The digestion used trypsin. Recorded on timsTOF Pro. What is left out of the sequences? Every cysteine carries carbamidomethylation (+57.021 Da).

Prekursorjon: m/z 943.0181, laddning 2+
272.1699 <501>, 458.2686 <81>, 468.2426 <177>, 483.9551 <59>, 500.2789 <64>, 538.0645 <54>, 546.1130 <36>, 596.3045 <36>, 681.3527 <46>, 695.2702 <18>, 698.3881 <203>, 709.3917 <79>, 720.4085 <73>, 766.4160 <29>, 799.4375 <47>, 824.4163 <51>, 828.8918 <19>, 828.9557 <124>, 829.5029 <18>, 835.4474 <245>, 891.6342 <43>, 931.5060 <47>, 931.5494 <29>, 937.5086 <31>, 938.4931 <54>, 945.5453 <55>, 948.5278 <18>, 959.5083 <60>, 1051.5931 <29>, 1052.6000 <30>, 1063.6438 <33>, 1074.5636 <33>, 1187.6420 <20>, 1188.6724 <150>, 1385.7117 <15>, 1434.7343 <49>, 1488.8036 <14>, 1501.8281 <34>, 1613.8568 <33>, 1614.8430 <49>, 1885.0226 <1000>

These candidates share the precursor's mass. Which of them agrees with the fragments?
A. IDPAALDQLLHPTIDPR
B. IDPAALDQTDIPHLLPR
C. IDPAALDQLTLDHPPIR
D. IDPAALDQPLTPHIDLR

Select A (IDPAALDQLLHPTIDPR). Matches (b and y ions) = 13 for A, 7 for B, 7 for C and 5 for D.

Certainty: 0.99
Ion assignments: {"y2": 272.1699, "b5": 468.2426, "y4": 500.2789, "internal PAALDQ": 596.3045, "y6-NH3": 681.3527, "y6": 698.3881, "y12^2": 709.3917, "b8": 824.4163, "y15^2": 828.9557, "y7": 835.4474, "y8-NH3": 931.5060, "b9": 937.5086, "y8": 948.5278, "b11": 1187.6420, "y13": 1488.8036, "b15": 1613.8568, "parent": 1885.0226}